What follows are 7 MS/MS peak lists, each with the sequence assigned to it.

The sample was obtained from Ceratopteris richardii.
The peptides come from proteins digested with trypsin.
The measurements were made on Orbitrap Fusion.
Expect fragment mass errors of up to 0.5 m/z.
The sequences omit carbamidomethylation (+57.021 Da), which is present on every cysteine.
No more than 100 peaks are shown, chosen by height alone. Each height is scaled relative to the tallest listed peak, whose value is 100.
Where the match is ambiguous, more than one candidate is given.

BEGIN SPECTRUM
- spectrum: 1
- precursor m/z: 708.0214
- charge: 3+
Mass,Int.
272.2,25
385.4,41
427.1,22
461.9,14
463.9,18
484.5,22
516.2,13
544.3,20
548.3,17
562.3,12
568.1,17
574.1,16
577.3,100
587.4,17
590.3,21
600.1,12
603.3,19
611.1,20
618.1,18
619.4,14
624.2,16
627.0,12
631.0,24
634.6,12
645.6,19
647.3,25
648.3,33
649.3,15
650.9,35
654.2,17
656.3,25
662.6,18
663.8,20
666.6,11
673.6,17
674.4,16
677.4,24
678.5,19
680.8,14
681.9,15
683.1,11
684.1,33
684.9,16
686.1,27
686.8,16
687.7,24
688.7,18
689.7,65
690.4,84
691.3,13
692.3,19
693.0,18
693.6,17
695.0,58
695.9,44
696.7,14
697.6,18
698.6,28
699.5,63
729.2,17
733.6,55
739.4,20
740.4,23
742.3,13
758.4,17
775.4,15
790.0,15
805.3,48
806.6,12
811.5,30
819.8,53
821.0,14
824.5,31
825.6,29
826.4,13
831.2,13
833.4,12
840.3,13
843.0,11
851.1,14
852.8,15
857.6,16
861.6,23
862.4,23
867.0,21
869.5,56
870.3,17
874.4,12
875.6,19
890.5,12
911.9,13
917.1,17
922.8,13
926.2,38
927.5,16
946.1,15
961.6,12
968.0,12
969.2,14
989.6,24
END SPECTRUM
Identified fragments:
- 272.2: y2 +PR
- 385.4: y3 +L
- 775.4: y6 +QYV
- 739.4: y12^2+
- 790.0: y13^2+ +T
- 544.3: b6
- 758.4: b8 +TL
- 819.8: b15^2+
- 869.5: b16^2+ +V
- 926.2: b17^2+ +L
- 647.3: y5 or y10^2+
Ranked matches:
1) GDTQAATLAM[Oxidation]EELQYVLPR, high
Protein: Uncharacterized protein (KP509_21G054500, A0A8T2SC49)
Taxon: Ceratopteris richardii
Residues whose order the peaks leave open: G1-A6, A9-L13, Q14-Y15, P18-R19

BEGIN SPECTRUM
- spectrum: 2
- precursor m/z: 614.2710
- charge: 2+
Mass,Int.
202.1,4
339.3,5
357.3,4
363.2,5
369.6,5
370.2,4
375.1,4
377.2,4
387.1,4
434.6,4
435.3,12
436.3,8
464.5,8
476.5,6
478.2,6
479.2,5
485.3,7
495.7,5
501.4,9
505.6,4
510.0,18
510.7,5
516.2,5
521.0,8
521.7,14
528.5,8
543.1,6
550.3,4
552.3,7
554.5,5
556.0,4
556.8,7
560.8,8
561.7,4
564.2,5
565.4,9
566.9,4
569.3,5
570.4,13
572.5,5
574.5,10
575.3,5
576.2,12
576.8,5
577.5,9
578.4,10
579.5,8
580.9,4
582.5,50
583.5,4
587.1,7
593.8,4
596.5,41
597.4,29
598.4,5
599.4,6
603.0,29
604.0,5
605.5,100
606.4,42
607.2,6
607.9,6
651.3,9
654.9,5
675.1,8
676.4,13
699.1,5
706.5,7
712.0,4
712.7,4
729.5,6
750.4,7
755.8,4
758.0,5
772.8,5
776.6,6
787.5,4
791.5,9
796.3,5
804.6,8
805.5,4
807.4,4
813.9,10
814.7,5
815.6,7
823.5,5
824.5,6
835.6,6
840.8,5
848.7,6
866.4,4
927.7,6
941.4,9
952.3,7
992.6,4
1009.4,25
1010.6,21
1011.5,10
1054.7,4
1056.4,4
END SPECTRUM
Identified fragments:
- 363.2: y3 +STR
- 478.2: y4 +D
- 577.5: y5 +V
- 676.4: y6 +V
- 823.5: y7 +M[Oxidation]
- 1009.4: y9 +GE
- 552.3: b5
- 651.3: b6 +V
- 750.4: b7 +V
- 377.2: a4
- 605.5: prec-H2O^2+
Ranked matches:
1) AM[Oxidation]GEM[Oxidation]VVDSTR, very high
Protein: Fatty acyl-CoA reductase (KP509_13G009800, A0A8T2TBA4)
Taxon: Ceratopteris richardii
Residues whose order the peaks leave open: A1-M2, G3-E4, S9-R11

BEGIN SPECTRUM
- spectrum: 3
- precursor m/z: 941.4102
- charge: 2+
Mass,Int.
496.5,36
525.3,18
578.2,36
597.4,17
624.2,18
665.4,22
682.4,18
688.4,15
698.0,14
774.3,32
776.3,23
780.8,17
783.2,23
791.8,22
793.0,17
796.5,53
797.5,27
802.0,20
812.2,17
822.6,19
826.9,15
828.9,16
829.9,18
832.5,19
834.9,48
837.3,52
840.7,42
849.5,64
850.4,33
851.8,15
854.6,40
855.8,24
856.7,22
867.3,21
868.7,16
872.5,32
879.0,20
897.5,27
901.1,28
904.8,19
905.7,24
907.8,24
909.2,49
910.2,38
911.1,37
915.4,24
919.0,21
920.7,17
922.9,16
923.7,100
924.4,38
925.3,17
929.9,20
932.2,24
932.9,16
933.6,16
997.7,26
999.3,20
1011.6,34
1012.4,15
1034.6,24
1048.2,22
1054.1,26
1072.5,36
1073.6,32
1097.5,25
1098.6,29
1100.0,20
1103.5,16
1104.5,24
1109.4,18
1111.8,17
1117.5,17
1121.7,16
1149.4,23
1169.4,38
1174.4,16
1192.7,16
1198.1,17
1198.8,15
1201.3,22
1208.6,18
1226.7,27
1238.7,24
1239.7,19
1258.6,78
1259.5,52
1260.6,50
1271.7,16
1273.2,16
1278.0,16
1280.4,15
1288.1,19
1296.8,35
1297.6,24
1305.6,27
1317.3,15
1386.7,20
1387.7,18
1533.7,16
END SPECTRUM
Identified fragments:
- 496.5: y4
- 682.4: y5 +W
- 796.5: y6 +N
- 909.2: y7 +L
- 1072.5: y8 +Y
- 1258.6: y10 +GE
- 525.3: b4
- 624.2: b5 +V
- 1386.7: b11
- 797.5: y6 iso1
- 1259.5: y10 iso1
- 1387.7: b11 iso1
Ranked matches:
1) M[Oxidation]FDDVGEYLNWYGTR, high
Protein: magnesium chelatase (KP509_29G000200, A0A8T2R3X6)
Taxon: Ceratopteris richardii
Residues whose order the peaks leave open: M1-D4, G6-E7, Y12-R15

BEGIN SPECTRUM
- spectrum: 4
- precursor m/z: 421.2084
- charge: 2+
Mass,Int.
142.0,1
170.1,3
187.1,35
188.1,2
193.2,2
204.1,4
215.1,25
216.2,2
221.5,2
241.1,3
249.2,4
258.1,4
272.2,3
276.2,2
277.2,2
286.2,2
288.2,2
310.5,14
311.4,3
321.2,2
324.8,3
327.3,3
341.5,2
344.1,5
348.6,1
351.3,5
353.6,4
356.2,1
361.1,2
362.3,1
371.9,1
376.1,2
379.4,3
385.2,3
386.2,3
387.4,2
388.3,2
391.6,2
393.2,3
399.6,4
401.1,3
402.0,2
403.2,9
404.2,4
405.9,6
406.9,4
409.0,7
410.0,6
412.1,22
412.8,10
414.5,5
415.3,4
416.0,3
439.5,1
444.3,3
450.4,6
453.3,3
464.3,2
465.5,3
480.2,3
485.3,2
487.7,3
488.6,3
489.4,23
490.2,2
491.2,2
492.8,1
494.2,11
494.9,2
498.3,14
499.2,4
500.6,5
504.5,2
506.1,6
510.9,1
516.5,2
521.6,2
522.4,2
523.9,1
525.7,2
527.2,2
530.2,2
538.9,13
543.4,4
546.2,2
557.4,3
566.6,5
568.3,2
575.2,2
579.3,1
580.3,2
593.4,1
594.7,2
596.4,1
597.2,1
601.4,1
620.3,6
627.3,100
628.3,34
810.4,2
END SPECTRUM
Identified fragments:
- 204.1: y2 +GK
- 351.3: y3 +F
- 498.3: y4 +F
- 627.3: y5 +E
- 215.1: b2 +DV
- 344.1: b3 +E
- 491.2: b4 +F
- 620.3: b5-H2O
- 187.1: a2
- 412.1: prec-H2O^2+
- 499.2: y4 iso1
- 628.3: y5 iso1
Ranked matches:
1) DVEFFGK, high
Protein: C2 domain-containing protein (KP509_01G070400, A0A8T2VI06)
Taxon: Ceratopteris richardii
Residues whose order the peaks leave open: D1-V2, G6-K7

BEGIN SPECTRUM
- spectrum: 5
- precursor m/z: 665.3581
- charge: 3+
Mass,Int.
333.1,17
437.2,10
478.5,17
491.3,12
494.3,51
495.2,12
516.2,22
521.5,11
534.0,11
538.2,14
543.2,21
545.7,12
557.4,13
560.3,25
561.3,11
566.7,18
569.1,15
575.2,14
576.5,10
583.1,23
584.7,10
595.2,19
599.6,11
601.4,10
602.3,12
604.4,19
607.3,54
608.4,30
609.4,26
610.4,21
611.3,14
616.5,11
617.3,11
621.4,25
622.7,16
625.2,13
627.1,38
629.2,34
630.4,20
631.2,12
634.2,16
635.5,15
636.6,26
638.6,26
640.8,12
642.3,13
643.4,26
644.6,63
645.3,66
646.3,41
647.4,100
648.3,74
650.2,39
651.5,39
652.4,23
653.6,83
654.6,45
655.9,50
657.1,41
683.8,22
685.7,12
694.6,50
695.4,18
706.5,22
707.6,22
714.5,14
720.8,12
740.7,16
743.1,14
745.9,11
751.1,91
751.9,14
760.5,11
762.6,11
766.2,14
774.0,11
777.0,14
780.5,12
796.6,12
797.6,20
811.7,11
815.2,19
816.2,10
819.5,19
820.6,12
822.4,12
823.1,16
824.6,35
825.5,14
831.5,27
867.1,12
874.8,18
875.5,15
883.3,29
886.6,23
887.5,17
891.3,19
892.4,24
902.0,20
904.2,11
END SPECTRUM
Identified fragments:
- 494.3: y4
- 607.3: y5 +L
- 706.5: y6 +V
- 831.5: y16^2+
- 867.1: y17^2+ +A
- 333.1: b4
- 543.2: b6 +PL
- 694.6: b15^2+
- 751.1: b16^2+ +L
- 824.6: b17^2+ +F
- 495.2: y4 iso1
Ranked matches:
1) GM[Oxidation]GAPLATVAAFNAVLFTAR, high
Protein: Mitochondrial carnitine/acylcarnitine carrier-like protein (KP509_30G033000, A0A8T2R3E1)
Taxon: Ceratopteris richardii
Residues whose order the peaks leave open: G1-G3, P5-L6, A7-A14, T18-R20

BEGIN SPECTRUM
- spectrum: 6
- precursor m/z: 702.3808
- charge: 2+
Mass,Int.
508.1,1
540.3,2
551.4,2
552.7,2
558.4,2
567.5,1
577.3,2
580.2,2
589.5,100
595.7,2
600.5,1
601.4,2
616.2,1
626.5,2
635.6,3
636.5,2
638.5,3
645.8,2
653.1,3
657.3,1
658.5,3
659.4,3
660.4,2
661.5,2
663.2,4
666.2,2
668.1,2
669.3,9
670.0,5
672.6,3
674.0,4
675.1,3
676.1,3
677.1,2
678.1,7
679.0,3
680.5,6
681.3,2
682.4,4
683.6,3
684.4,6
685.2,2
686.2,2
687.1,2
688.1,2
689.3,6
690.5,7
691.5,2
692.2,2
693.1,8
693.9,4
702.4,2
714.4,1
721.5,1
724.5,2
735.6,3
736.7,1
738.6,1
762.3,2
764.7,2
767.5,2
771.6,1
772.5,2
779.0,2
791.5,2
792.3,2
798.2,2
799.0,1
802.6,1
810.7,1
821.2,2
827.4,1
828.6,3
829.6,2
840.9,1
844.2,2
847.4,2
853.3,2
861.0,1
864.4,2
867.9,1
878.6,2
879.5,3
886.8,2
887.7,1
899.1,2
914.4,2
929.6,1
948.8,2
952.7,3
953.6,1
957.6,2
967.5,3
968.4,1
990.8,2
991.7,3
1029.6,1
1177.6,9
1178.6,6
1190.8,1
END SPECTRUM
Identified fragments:
- 577.3: y5
- 724.5: y6 +F
- 853.3: y7 +E
- 967.5: y8 +N
- 1177.6: y10 +PL
- 589.5: y10^2+
- 551.4: b5
- 680.5: b6 +E
- 914.4: b8 +FS
- 693.1: prec-H2O^2+
- 681.3: b6 iso1
- 968.4: y8 iso1
- 1178.6: y10 iso1
Ranked matches:
1) LLPLNEFSDSLR, very high
Protein: phenylalanine--tRNA ligase (KP509_07G036000, A0A8T2UDW8)
Taxon: Ceratopteris richardii
Residues whose order the peaks leave open: P3-L4, D9-R12

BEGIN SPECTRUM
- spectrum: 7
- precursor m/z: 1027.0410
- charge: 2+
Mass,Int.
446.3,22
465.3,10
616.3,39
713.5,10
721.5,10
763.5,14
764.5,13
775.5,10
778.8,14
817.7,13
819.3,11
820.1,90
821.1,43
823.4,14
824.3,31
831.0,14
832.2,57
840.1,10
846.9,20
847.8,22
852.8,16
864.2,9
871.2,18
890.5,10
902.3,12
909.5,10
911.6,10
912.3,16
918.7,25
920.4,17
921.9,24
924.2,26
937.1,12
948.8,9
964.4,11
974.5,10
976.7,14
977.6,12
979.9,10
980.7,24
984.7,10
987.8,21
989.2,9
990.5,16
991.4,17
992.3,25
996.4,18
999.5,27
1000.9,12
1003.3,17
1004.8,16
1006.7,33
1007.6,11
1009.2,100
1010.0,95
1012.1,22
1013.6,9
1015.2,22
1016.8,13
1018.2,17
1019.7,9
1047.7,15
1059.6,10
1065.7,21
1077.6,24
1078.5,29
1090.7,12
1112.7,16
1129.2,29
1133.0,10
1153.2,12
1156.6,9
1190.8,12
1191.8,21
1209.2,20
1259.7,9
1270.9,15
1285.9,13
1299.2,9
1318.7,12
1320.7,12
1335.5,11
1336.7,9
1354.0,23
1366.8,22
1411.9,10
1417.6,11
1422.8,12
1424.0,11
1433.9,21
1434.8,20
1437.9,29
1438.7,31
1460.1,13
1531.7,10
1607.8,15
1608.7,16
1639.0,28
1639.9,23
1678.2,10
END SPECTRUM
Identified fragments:
- 446.3: y4
- 616.3: y6 +GI
- 763.5: y7 +F
- 1006.7: y9 +DQ
- 1077.6: y10 +A
- 1190.8: y11 +L
- 1318.7: y12 +Q
- 1433.9: y13 +D
- 976.7: b8
- 1047.7: b9 +A
- 1437.9: b12 +DQF
- 1607.8: b14 +GI
- 1018.2: prec-H2O^2+
- 1007.6: y9 iso1
- 1434.8: y13 iso1
- 1438.7: b12 iso1
- 1608.7: b14 iso1
Ranked matches:
1) LYLVMDQLADQFGIGTLR, very high
Protein: assimilatory sulfite reductase (ferredoxin) (KP509_16G077400, A0A8T2T4Q0)
Taxon: Ceratopteris richardii
Residues whose order the peaks leave open: L1-M5, D10-Q11, G13-I14, G15-R18